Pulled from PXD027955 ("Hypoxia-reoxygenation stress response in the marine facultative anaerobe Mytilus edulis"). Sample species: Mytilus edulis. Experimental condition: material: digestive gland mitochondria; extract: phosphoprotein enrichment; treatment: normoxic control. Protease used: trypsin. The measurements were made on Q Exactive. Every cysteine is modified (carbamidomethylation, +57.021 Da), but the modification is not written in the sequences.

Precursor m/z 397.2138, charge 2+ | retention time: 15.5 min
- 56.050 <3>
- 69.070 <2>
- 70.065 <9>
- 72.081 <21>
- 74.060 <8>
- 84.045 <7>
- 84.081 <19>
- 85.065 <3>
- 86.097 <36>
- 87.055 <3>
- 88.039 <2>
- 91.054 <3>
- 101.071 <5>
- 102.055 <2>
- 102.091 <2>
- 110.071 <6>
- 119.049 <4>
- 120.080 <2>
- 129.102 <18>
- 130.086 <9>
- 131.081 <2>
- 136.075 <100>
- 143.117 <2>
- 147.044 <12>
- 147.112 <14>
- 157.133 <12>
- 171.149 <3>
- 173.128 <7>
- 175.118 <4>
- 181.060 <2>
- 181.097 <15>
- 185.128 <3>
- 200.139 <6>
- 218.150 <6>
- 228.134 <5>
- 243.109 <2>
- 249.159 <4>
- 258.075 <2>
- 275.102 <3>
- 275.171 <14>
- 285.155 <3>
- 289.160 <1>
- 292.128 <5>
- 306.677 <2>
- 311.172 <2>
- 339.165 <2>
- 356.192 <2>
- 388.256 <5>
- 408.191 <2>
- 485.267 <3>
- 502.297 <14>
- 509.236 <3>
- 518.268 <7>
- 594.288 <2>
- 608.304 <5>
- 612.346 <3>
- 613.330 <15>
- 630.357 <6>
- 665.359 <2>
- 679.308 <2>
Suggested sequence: YQNIGAK
Probability: 99%
PTMs: none; Calculated mass: 792.4130 Da; Error: +0.1 ppm; Matched intensity: 64%; Cleavages seen: 6 of 6; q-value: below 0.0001; Protein match: Heat shock protein 60 (MEDL_10529, A0A8S3QF81); Species: Mytilus edulis; Measured neutral mass: 792.413 Da
Annotated peaks:
- y1, 147.11
- y2, 218.15
- y3, 275.17
- y4, 388.26
- y5, 502.30
- y6, 630.36
- b2, 292.13
- y1-H2O, 129.10
- y1-NH3, 130.09
- y2-H2O, 200.14
- y5-NH3, 485.27
- y6-NH3, 613.33
- b2-NH3, 275.10
- int(NI), 228.13
- int(QN), 243.11
- int(NIG), 285.16
- int(QNI), 356.19
- Q-NH3 immonium, 84.05
- K-NH3 immonium, 84.08
- L/I immonium, 86.10
- N immonium, 87.06
- Q immonium, 101.07
- Y immonium, 136.08